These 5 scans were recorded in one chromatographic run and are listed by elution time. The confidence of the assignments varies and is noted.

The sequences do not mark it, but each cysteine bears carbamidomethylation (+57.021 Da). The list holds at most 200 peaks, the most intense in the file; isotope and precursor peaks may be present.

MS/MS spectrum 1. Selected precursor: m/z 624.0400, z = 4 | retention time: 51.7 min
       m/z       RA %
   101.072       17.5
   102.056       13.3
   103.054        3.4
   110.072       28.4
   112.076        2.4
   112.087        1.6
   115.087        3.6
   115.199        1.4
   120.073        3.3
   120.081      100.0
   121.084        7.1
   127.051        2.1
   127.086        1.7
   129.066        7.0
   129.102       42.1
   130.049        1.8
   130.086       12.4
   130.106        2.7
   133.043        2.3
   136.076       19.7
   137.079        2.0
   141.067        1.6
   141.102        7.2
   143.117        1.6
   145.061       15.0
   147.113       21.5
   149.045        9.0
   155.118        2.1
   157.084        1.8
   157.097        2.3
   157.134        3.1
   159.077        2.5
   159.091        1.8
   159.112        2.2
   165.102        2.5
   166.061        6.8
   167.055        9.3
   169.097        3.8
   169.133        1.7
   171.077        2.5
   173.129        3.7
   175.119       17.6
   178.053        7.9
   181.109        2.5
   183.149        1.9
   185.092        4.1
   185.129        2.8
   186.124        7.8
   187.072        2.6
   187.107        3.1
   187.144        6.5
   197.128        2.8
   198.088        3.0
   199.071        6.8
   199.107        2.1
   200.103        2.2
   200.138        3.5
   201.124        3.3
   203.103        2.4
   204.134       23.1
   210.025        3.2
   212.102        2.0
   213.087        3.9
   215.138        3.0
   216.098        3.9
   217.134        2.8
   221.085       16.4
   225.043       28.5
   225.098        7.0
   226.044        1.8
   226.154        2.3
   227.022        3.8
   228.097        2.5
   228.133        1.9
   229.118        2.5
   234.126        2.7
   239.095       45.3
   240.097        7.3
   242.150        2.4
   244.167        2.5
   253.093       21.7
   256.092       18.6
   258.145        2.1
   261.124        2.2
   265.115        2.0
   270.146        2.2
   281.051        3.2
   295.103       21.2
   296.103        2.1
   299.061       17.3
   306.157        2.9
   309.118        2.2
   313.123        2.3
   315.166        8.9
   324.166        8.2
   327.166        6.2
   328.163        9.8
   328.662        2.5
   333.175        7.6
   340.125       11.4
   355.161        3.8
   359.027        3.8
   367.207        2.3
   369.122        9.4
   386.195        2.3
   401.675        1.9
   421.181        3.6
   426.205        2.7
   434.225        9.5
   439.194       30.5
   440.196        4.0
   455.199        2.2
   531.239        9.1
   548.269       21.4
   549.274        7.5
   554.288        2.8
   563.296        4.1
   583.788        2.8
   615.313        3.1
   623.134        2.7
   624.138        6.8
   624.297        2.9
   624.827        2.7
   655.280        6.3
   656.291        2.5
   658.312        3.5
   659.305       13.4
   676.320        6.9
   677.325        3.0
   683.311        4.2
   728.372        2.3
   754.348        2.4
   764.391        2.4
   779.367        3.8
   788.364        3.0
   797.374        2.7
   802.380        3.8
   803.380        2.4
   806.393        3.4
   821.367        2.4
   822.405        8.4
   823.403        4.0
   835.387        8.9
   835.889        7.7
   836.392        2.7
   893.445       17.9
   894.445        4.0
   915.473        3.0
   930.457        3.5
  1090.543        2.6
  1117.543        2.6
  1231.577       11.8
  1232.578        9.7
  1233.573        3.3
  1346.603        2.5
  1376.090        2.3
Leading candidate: VSHDPFAQQRPYEN[Deamidated]FQNTEGK, 50% or VSHDPFAQQRPYENFQNTEGK isolated at M+1, 30% or VSHDPFAQQ[Deamidated]RPYENFQNTEGK, 5% or VSHDPFAQ[Deamidated]QRPYENFQNTEGK, 5%
Peak annotations (best match): 147.113 = y1, 204.134 = y2, 333.175 = y3, 434.225 = y4, 548.269 = y5, 676.320 = y6, 187.107 = b2, 324.166 = b3, 439.194 = b4, 683.311 = b6, 754.348 = b7, 583.788 = b10 2+, 129.102 = y1-H2O, 130.086 = y1-NH3, 186.124 = y2-H2O, 315.166 = y3-H2O, 531.239 = y5-NH3, 658.312 = y6-H2O, 659.305 = y6-NH3, 655.280 = y11-H2O 2+, 797.374 = y13-H2O 2+, 169.097 = b2-H2O, 306.157 = b3-H2O, 421.181 = b4-H2O, 159.112 = a2, 328.163 = internal-AQQ, 340.125 = internal-SHD, 101.072 = Imm-Q, 102.056 = Imm-E, 110.072 = Imm-H, 112.087 = Imm-R-NH3, 120.081 = Imm-F, 136.076 = Imm-Y, 121.084 = Imm-F 13C, 130.106 = y1-H2O 13C, 137.079 = Imm-Y 13C, 440.196 = b4 13C, 549.274 = y5 13C, 677.325 = y6 13C

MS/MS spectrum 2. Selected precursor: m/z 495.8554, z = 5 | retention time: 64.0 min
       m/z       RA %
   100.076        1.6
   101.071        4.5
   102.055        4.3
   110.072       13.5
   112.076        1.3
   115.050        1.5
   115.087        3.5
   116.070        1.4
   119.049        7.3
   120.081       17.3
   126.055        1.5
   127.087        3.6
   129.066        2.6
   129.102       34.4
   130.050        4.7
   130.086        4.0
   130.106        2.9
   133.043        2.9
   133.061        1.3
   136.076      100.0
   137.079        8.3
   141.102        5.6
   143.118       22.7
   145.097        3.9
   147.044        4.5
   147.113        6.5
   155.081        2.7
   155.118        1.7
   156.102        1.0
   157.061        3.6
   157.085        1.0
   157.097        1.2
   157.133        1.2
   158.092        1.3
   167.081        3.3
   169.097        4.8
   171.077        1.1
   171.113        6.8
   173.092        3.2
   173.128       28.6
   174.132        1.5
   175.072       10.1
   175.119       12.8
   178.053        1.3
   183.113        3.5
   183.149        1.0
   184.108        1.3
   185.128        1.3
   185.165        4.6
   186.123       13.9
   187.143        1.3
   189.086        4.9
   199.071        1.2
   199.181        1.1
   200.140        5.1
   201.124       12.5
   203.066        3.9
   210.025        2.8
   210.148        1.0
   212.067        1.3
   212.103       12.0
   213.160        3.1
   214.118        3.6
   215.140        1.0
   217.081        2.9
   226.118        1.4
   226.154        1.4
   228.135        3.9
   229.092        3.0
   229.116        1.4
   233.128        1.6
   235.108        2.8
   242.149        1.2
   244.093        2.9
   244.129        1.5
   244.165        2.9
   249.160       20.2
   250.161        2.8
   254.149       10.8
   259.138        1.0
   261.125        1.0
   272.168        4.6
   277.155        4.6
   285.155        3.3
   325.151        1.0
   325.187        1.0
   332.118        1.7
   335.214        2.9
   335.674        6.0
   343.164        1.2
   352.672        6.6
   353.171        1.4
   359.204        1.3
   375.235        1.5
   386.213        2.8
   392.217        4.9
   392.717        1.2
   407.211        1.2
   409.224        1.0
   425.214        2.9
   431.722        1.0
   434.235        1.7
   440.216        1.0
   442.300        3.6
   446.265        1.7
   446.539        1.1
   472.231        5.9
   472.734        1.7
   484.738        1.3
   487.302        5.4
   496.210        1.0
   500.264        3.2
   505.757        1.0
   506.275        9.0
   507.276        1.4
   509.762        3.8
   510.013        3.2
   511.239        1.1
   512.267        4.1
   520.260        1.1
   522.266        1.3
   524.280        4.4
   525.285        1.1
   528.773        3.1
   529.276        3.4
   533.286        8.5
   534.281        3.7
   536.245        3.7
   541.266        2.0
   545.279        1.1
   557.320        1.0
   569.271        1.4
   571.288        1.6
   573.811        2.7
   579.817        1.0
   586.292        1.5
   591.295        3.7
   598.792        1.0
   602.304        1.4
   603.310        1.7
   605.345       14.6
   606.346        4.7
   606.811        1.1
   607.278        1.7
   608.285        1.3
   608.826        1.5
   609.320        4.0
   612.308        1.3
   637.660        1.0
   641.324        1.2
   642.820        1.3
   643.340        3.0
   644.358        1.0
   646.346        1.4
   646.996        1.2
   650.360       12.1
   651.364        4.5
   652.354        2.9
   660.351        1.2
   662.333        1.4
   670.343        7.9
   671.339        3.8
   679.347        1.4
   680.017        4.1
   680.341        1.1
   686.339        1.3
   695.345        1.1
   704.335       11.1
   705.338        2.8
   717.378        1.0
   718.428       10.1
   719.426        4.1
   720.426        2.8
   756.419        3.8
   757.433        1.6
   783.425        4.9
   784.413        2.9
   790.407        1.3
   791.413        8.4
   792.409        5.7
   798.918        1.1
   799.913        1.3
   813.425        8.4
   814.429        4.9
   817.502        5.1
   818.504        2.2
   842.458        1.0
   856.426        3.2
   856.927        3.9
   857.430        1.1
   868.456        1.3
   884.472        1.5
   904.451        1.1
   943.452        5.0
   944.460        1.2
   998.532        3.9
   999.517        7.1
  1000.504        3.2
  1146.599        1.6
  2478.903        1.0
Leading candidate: YLYPNIDKDHAFGKYYSRPK, 90%
Monoisotopic mass: 2474.2383 Da; Mass error: +0.9 ppm
Peak annotations: 147.113 = y1, 244.165 = y2, 487.302 = y4, 650.360 = y5, 813.425 = y6, 608.826 = y10 2+, 798.918 = y13 2+, 856.426 = y14 2+, 571.288 = y14 3+, 646.996 = y16 3+, 679.347 = y17 3+, 277.155 = b2, 440.216 = b3, 129.102 = y1-H2O, 130.086 = y1-NH3, 226.154 = y2-H2O, 790.407 = y13-NH3 2+, 904.451 = b15-H2O 2+, 249.160 = a2, 325.187 = internal-PNI, 343.164 = internal-NID, 110.072 = Imm-H, 120.081 = Imm-F, 136.076 = Imm-Y, 130.106 = y1-H2O 13C, 137.079 = Imm-Y 13C, 250.161 = a2 13C, 651.364 = y5 13C, 814.429 = y6 13C, 856.927 = y14 2+ 13C, 857.430 = y14 2+ 13C2

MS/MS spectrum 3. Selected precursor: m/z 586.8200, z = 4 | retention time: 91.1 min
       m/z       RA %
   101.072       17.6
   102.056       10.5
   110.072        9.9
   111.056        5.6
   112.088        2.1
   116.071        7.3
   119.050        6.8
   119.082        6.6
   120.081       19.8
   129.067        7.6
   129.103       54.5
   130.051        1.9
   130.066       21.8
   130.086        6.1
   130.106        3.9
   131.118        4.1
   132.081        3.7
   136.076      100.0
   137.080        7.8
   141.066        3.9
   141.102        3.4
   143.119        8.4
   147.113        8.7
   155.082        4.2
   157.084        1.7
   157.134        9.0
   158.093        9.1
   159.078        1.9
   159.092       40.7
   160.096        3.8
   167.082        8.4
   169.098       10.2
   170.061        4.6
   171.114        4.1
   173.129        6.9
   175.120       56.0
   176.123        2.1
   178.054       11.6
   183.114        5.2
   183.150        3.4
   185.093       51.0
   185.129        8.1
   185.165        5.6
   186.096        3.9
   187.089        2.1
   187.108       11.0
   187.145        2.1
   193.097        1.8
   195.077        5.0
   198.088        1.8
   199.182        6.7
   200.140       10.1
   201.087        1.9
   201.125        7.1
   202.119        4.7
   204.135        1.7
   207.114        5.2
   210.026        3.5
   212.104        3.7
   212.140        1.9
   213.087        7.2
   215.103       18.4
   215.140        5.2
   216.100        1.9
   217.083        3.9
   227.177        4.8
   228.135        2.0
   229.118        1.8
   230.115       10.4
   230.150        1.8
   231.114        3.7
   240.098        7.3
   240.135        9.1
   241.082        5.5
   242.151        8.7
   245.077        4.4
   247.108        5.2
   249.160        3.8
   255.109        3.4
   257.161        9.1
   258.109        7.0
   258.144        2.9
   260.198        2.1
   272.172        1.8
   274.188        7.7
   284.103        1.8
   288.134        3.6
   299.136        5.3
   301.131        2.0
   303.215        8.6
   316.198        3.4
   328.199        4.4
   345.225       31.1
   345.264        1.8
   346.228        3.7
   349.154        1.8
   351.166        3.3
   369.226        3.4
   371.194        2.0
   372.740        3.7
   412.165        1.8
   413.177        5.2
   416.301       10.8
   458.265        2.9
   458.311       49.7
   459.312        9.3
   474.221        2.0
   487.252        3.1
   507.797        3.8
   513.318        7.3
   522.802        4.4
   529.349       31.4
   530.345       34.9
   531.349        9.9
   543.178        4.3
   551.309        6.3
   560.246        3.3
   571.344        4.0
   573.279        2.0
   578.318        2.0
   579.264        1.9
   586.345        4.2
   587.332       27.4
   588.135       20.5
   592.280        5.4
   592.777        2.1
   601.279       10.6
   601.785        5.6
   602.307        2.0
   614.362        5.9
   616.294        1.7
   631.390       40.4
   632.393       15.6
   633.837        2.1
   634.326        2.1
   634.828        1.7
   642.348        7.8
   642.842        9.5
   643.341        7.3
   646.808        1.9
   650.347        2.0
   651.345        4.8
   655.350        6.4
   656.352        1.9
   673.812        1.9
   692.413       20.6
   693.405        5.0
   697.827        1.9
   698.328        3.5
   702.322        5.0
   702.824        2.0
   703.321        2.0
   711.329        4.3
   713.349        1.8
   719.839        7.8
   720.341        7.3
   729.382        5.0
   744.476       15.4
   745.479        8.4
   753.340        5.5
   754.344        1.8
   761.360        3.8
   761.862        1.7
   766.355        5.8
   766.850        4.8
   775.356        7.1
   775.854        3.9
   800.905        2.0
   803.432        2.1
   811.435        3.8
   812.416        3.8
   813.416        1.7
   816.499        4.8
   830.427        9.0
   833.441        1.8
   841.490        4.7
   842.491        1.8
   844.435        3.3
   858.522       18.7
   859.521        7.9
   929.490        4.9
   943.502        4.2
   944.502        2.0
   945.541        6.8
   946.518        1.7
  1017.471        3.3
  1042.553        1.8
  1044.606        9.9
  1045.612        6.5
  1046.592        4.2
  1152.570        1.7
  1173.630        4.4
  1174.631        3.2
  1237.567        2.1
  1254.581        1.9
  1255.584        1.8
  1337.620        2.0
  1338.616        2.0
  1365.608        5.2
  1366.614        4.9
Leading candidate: VDEKTKEVIQEWNLTNIKR isolated at M+1, 75% or VDEKTKEVIQ[Deamidated]EWNLTNIKR, 15%
Peak annotations (best match): 175.120 = y1, 303.215 = y2, 416.301 = y3, 530.345 = y4, 631.390 = y5, 316.198 = y5 2+, 744.476 = y6, 372.740 = y6 2+, 858.522 = y7, 1044.606 = y8, 522.802 = y8 2+, 1173.630 = y9, 651.345 = y10 2+, 215.103 = b2, 830.427 = b7, 929.490 = b8, 650.347 = b11 2+, 158.093 = y1-NH3, 200.140 = y3-NH3 2+, 513.318 = y4-NH3, 257.161 = y4-NH3 2+, 614.362 = y5-NH3, 841.490 = y7-NH3, 578.318 = y9-H2O 2+, 642.348 = y10-H2O 2+, 642.842 = y10-NH3 2+, 812.416 = b7-H2O, 187.108 = a2, 371.194 = internal-IQE, 458.265 = internal-TKEV, 474.221 = internal-DEKT, 101.072 = Imm-Q, 102.056 = Imm-E, 112.088 = Imm-R-NH3, 159.092 = Imm-W, 160.096 = Imm-W 13C, 176.123 = y1 13C, 531.349 = y4 13C, 632.393 = y5 13C, 643.341 = y10-NH3 2+ 13C, 745.479 = y6 13C, 813.416 = b7-H2O 13C, 842.491 = y7-NH3 13C, 859.521 = y7 13C, 1045.612 = y8 13C, 1174.631 = y9 13C

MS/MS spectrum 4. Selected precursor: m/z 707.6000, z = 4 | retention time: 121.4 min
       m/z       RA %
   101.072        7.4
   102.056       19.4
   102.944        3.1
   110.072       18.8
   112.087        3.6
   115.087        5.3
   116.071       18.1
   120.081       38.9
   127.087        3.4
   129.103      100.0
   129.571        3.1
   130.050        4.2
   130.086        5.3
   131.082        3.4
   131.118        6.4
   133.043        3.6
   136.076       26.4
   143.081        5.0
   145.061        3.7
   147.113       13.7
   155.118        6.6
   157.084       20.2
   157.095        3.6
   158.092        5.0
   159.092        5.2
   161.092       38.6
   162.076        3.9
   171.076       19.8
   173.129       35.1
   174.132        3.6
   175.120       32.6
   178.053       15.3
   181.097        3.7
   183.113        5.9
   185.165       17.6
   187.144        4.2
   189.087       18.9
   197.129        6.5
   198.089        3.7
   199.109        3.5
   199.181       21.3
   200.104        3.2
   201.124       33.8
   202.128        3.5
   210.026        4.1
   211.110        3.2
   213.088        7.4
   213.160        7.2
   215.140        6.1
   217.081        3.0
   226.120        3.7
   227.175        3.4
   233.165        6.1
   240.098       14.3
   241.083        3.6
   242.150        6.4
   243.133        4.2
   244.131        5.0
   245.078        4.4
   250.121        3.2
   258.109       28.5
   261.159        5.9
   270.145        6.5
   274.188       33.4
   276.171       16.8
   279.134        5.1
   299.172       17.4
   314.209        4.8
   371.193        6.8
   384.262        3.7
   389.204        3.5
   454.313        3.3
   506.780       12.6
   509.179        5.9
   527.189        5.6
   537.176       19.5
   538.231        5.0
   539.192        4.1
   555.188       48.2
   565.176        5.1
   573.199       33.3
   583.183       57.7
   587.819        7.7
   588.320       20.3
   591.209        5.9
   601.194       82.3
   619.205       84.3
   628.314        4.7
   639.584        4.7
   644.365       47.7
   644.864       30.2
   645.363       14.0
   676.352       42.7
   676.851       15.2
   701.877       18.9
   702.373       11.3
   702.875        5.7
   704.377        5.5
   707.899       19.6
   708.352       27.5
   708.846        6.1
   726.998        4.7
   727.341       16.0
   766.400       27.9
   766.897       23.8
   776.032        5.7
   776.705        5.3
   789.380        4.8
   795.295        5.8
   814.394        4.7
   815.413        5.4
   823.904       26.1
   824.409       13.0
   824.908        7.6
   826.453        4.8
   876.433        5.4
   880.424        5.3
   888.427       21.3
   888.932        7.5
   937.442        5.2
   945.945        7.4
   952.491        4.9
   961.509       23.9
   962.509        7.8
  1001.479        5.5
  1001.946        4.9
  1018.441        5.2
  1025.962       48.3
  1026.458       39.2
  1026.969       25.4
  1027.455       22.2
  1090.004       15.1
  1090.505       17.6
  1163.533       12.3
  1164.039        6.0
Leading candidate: TSSIIFKCDEDEDIGRPQVFSEVR, 90%
Monoisotopic mass: 2826.3494 Da; Mass error: +7.6 ppm
Peak annotations: 175.120 = y1, 274.188 = y2, 961.509 = y8, 587.819 = y10 2+, 644.365 = y11 2+, 701.877 = y12 2+, 766.400 = y13 2+, 823.904 = y14 2+, 888.427 = y15 2+, 945.945 = y16 2+, 1025.962 = y17 2+, 1090.004 = y18 2+, 726.998 = y18 3+, 1163.533 = y19 2+, 776.032 = y19 3+, 880.424 = y22 3+, 189.087 = b2, 389.204 = b4, 158.092 = y1-NH3, 815.413 = y14-NH3 2+, 937.442 = y16-NH3 2+, 171.076 = b2-H2O, 258.109 = b3-H2O, 371.193 = b4-H2O, 161.092 = a2, 314.209 = internal-SII, 101.072 = Imm-Q, 102.056 = Imm-E, 112.087 = Imm-R-NH3, 120.081 = Imm-F, 133.043 = Imm-C(cam), 644.864 = y11 2+ 13C, 645.363 = y11 2+ 13C2, 702.373 = y12 2+ 13C, 702.875 = y12 2+ 13C2, 766.897 = y13 2+ 13C, 824.409 = y14 2+ 13C, 824.908 = y14 2+ 13C2, 888.932 = y15 2+ 13C, 962.509 = y8 13C, 1026.458 = y17 2+ 13C, 1026.969 = y17 2+ 13C2, 1090.505 = y18 2+ 13C, 1164.039 = y19 2+ 13C

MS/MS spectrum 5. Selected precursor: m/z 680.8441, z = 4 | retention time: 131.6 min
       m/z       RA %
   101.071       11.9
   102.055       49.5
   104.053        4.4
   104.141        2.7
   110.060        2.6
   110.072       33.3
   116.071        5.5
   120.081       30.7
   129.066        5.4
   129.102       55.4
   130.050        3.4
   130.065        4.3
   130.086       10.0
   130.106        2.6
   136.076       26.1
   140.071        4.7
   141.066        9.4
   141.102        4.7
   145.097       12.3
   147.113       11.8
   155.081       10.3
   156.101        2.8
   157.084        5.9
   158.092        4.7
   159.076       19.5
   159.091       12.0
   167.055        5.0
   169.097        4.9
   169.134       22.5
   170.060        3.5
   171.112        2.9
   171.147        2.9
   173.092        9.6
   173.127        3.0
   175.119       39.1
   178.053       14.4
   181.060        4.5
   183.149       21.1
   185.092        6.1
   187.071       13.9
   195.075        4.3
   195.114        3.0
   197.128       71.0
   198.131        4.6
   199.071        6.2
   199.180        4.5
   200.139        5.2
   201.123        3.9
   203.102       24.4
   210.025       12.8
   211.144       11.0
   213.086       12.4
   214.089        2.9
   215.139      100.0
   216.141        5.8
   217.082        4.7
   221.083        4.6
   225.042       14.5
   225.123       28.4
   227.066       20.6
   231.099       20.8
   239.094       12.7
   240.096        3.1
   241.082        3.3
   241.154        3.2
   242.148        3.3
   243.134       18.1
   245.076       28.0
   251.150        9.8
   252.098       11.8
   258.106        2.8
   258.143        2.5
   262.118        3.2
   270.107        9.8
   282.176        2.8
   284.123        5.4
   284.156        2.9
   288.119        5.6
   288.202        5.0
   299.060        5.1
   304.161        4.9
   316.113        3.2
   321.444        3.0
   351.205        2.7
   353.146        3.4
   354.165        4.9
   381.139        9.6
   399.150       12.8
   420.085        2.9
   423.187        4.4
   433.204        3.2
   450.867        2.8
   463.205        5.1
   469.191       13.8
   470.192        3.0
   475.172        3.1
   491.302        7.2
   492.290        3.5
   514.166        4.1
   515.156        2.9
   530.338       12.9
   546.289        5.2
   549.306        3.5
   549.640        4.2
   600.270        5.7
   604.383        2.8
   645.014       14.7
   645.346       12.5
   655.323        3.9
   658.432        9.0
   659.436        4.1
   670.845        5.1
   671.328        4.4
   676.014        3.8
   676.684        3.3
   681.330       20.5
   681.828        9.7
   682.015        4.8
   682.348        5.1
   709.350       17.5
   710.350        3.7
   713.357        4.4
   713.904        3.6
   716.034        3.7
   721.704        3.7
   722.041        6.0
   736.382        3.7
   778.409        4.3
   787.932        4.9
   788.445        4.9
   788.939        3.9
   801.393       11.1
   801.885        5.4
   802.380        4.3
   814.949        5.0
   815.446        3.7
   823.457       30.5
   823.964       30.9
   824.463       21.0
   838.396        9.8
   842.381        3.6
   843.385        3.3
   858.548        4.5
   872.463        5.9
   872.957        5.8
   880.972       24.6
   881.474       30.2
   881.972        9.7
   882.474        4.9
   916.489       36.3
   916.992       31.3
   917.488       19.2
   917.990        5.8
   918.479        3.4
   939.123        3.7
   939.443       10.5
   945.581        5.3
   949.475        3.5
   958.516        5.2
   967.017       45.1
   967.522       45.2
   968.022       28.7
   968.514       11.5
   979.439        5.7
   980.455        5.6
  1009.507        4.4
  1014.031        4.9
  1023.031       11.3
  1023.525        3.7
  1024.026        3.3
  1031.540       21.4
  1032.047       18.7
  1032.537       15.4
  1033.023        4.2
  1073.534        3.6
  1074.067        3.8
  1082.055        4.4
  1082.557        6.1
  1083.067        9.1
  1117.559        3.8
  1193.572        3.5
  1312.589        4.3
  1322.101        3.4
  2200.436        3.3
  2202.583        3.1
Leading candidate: ELEDATETADAMNREVSSLKNKLR, 99%
Monoisotopic mass: 2719.3447 Da; Mass error: +1.0 ppm
Peak annotations: 175.119 = y1, 288.202 = y2, 530.338 = y4, 658.432 = y5, 858.548 = y7, 945.581 = y8, 787.932 = y13 2+, 823.457 = y14 2+, 549.306 = y14 3+, 880.972 = y15 2+, 916.489 = y16 2+, 967.017 = y17 2+, 645.014 = y17 3+, 1031.540 = y18 2+, 1082.055 = y19 2+, 721.704 = y19 3+, 243.134 = b2, 158.092 = y1-NH3, 200.139 = y3-NH3 2+, 713.904 = y12-NH3 2+, 814.949 = y14-NH3 2+, 872.463 = y15-NH3 2+, 1023.031 = y18-NH3 2+, 1073.534 = y19-NH3 2+, 225.123 = b2-H2O, 354.165 = b3-H2O, 469.191 = b4-H2O, 102.055 = a1, 215.139 = a2, 258.106 = internal-ADA, 270.107 = internal-DAT-H2O, 288.119 = internal-DAT, 316.113 = internal-EDA, 104.053 = Imm-M, 216.141 = a2 13C, 470.192 = b4-H2O 13C, 549.640 = y14 3+ 13C, 645.346 = y17 3+ 13C, 659.436 = y5 13C, 722.041 = y19 3+ 13C, 815.446 = y14-NH3 2+ 13C, 823.964 = y14 2+ 13C, 824.463 = y14 2+ 13C2, 872.957 = y15-NH3 2+ 13C, 881.474 = y15 2+ 13C, 881.972 = y15 2+ 13C2, 882.474 = y15 2+ 13C3, 916.992 = y16 2+ 13C, 917.488 = y16 2+ 13C2, 917.990 = y16 2+ 13C3, 967.522 = y17 2+ 13C, 968.022 = y17 2+ 13C2, 1023.525 = y18-NH3 2+ 13C, 1024.026 = y18-NH3 2+ 13C2, 1032.047 = y18 2+ 13C, 1082.557 = y19 2+ 13C, 1083.067 = y19 2+ 13C2

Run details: The sample comes from Homo sapiens. The sample: material: peripheral blood mononuclear cells; treatment: untreated control; extract: cytoplasmic proteins; method: LC-MS/MS, Q Exactive. Proteolytic enzyme: trypsin. Fragmentation by HCD.